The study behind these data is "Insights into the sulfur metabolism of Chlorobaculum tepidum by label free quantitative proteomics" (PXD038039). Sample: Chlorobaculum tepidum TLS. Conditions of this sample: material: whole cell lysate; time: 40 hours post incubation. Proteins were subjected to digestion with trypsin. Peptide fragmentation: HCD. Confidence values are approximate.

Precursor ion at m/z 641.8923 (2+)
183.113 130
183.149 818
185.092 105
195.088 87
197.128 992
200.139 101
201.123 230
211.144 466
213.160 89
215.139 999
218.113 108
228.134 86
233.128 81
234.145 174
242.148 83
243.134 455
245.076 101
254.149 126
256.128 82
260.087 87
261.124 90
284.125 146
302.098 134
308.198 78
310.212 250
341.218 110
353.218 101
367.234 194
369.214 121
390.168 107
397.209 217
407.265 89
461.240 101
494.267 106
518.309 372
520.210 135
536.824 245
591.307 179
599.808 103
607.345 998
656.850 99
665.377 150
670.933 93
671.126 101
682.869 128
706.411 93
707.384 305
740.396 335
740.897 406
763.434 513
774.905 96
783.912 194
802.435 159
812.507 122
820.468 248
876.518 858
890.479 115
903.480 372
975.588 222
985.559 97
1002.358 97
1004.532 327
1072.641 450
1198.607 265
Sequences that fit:
1. PLPVIGVPIYSK (0.99)
Calculated mass: 1281.7697 Da
Error: +0.3 ppm
Bond coverage: 8 of 11
Protein: N5-carboxyaminoimidazole ribonucleotide mutase (purE, Q8KFF6)
Observed mass: 1281.770 Da
Cleavage: one end was not made by the enzyme
Matched peaks: 607.345: y5; 876.518: y8; 183.149: a2; 763.434: y7; 211.144: b2; 1072.641: y10; 310.212: LPV internal; 536.824: y10^2; 975.588: y9; 397.209: y3; 367.234: PVIG internal; 234.145: y2; 254.149: GVP internal; 461.240: PIYS internal; 706.411: y6; 407.265: b4; 308.198: b3